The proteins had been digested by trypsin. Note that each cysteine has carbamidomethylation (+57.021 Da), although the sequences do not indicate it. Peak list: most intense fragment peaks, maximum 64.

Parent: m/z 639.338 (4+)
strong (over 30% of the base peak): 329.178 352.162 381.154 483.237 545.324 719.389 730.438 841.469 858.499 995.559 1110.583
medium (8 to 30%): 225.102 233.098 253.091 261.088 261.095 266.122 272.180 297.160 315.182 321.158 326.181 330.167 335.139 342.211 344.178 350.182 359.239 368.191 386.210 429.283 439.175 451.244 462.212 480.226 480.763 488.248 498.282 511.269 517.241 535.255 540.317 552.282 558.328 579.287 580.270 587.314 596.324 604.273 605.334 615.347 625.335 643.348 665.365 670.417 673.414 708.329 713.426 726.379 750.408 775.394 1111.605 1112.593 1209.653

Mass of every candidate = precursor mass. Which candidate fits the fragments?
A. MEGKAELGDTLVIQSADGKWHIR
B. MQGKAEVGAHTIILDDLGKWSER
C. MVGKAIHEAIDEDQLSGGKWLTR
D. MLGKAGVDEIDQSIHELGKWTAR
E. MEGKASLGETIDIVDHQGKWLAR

Which one? E, MEGKASLGETIDIVDHQGKWLAR.

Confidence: 99%
Peak annotations:
mz,ion
233.098,a2
261.088,b2
315.182,internal KW
330.167,internal TID
342.211,y3-NH3
350.182,b7-H2O^2
352.162,internal VDH
359.239,y3
381.154,internal DHQ
451.244,internal HQGK
480.226,internal VDHQ
498.282,y8^2
517.241,b5
545.324,y4
596.324,y10-H2O^2
604.273,b6
605.334,y10^2
673.414,y5
719.389,y12^2
730.438,y6
841.469,y7-NH3
858.499,y7
995.559,y8
1110.583,y9
1209.653,y10